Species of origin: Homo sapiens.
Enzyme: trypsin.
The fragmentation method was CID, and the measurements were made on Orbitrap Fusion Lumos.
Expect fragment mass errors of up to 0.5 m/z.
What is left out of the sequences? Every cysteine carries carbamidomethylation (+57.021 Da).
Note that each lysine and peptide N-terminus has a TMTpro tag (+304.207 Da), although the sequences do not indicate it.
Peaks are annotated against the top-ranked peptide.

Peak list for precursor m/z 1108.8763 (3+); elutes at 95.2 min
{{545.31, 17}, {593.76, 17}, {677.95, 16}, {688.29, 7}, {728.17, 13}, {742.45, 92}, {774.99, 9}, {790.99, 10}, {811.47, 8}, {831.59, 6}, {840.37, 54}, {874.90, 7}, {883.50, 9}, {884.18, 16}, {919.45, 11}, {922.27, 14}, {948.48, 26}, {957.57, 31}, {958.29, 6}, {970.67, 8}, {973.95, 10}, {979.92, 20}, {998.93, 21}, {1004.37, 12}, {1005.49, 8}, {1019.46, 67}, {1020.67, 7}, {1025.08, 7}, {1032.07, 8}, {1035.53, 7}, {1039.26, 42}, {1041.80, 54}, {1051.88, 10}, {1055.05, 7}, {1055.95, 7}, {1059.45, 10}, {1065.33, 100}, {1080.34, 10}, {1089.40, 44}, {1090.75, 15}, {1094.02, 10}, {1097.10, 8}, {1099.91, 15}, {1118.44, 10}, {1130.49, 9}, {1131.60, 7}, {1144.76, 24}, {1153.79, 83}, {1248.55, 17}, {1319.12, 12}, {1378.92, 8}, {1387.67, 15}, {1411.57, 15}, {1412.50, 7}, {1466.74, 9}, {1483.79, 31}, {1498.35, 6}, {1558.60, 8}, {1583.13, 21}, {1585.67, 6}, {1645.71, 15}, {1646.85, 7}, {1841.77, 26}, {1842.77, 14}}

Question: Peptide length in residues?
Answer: 27 amino acid residues.

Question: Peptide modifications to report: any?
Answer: No, nothing to report.

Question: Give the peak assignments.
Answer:
ion	m/z
y6	688.29
y8 +FS	922.27
y9 +P	1019.46
y11 +TQ	1248.55
y12 +Y	1411.57
y13 +F	1558.60
y14 +S	1645.71
y16 +PV	1841.77
y20++	1118.44
b7++	545.31
b8++ +P	593.76
b10++ +PA	677.95
b11 +E	1483.79
b11++	742.45
b12++ +P	790.99
b13++ +V	840.37
b14++ +S	884.18
b15++ +F	957.57
b16++ +Y	1039.26
b18++ +TQ	1153.79
b21++ +PFS	1319.12
b22++ +H	1387.67
b23+++ +Y	979.92
b24+++ +G	998.93
b25+++ +Q	1041.80
b26+++ +A	1065.33
y10-NH3	1130.49
b11-NH3	1466.74
b14-H2O++	874.90
b15-H2O++	948.48
b18-H2O++	1144.76
b17++ or b7	1089.40
y10-NH3 isotope	1131.60
y12 isotope	1412.50
y14 isotope	1646.85
y16 isotope	1842.77

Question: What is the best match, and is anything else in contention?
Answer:
* ERPGSEEPPAEPVSFYTQPFSHYGQAL | 0.99

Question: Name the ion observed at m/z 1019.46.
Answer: Identity of m/z 1019.46: y9 - the last 9 residues (PFSHYGQAL), charge 1+.

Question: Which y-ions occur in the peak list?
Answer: y6, y8, y9, y11, y12, y13, y14, y16 and y20.

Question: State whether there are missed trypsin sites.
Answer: Zero.

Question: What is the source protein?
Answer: Aminopeptidase B (RNPEP, Q9H4A4), residues 96 to 122.